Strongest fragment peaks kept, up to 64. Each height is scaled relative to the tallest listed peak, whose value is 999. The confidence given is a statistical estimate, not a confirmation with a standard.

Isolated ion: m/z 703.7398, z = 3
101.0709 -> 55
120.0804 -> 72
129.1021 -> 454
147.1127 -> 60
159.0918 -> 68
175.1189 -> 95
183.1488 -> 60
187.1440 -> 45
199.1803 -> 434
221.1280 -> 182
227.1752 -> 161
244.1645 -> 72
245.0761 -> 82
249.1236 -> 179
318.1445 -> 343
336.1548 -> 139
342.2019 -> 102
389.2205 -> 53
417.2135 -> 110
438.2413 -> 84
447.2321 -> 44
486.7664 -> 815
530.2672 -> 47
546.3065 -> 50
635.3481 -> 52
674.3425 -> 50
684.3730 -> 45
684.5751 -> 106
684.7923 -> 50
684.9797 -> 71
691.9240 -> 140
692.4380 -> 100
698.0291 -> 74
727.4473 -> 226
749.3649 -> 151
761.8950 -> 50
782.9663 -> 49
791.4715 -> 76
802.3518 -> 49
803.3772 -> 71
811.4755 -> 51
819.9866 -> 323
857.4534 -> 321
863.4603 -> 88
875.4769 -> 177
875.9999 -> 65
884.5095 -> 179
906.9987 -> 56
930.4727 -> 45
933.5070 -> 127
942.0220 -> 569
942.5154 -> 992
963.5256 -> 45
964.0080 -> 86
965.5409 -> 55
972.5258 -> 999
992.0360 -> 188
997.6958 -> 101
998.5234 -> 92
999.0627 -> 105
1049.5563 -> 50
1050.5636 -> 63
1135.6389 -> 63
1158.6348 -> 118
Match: LLDEGQAGDNVGLLLRGLKK - 90%
Precursor mass error: +1.1 ppm; Intensity explained: 41%; Cleavages seen: 8 of 19; Protein: Elongation factor Tu (tuf, B2UQY9); Protein positions: 265-284; Taxon: Akkermansia muciniphila; Measured neutral mass: 2108.198 Da
Ions assigned:
101.0709 -> 55 (immonium Q)
120.0804 -> 72 (?)
129.1021 -> 454 (y1-H2O)
147.1127 -> 60 (y1)
159.0918 -> 68 (?)
175.1189 -> 95 (?)
183.1488 -> 60 (?)
187.1440 -> 45 (?)
199.1803 -> 434 (a2)
221.1280 -> 182 (?)
227.1752 -> 161 (b2)
244.1645 -> 72 (?)
245.0761 -> 82 (?)
249.1236 -> 179 (?)
318.1445 -> 343 (?)
336.1548 -> 139 (?)
342.2019 -> 102 (b3)
389.2205 -> 53 (?)
417.2135 -> 110 (?)
438.2413 -> 84 (?)
447.2321 -> 44 (?)
486.7664 -> 815 (?)
530.2672 -> 47 (?)
546.3065 -> 50 (?)
635.3481 -> 52 (?)
674.3425 -> 50 (?)
684.3730 -> 45 (?)
684.5751 -> 106 (?)
684.7923 -> 50 (?)
684.9797 -> 71 (?)
691.9240 -> 140 (y13^2)
692.4380 -> 100 (?)
698.0291 -> 74 (?)
727.4473 -> 226 (y14^2)
749.3649 -> 151 (?)
761.8950 -> 50 (?)
782.9663 -> 49 (y15-NH3^2)
791.4715 -> 76 (y15^2)
802.3518 -> 49 (?)
803.3772 -> 71 (?)
811.4755 -> 51 (y16-NH3^2)
819.9866 -> 323 (y16^2)
857.4534 -> 321 (?)
863.4603 -> 88 (?)
875.4769 -> 177 (?)
875.9999 -> 65 (y17-NH3^2)
884.5095 -> 179 (y17^2)
906.9987 -> 56 (?)
930.4727 -> 45 (?)
933.5070 -> 127 (y18-NH3^2)
942.0220 -> 569 (y18^2)
942.5154 -> 992 (y18^2 isotope)
963.5256 -> 45 (?)
964.0080 -> 86 (?)
965.5409 -> 55 (?)
972.5258 -> 999 (?)
992.0360 -> 188 (?)
997.6958 -> 101 (y9)
998.5234 -> 92 (?)
999.0627 -> 105 (?)
1049.5563 -> 50 (?)
1050.5636 -> 63 (?)
1135.6389 -> 63 (?)
1158.6348 -> 118 (?)

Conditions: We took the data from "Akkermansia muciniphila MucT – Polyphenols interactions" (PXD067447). This one is from Akkermansia muciniphila ATCC BAA-835. The sample: strain: MucT (ATCC BAA-835); material: cells; medium: basal medium; treatment: vehicle control; time: 21 h. The protein sample was treated with trypsin for digestion. Acquisition: HCD on Orbitrap Exploris 480.